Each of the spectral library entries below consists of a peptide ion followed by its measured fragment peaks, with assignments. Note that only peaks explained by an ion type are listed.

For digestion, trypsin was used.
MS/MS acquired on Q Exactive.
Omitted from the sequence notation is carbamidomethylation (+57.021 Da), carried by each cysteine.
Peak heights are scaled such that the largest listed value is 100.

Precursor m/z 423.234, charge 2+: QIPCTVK
101.071:14% <a1>
101.108:5% <Imm-K>
129.103:97% <y1-H2O>
130.087:35% <y1-NH3>
133.043:7% <Imm-C(cam)>
147.113:60% <y1>
214.155:74% <a2>
224.139:20% <b2-H2O>
246.183:8% <y2>
302.660:23% <y5^2+>
341.129:19% <internal PCT-H2O>
347.230:27% <y3>
359.139:51% <internal PCT>
458.207:10% <internal PCTV>
507.261:14% <y4>
604.315:100% <y5>
Reliability: 0.99

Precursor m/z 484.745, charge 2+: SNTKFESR
102.055:7% <Imm-E>
112.088:6% <Imm-R-NH3>
175.119:25% <y1>
202.083:37% <b2>
245.125:6% <y2-NH3>
262.151:46% <y2>
391.195:14% <y3>
538.263:100% <y4>
666.358:40% <y5>
767.409:35% <y6>
Reliability: 0.99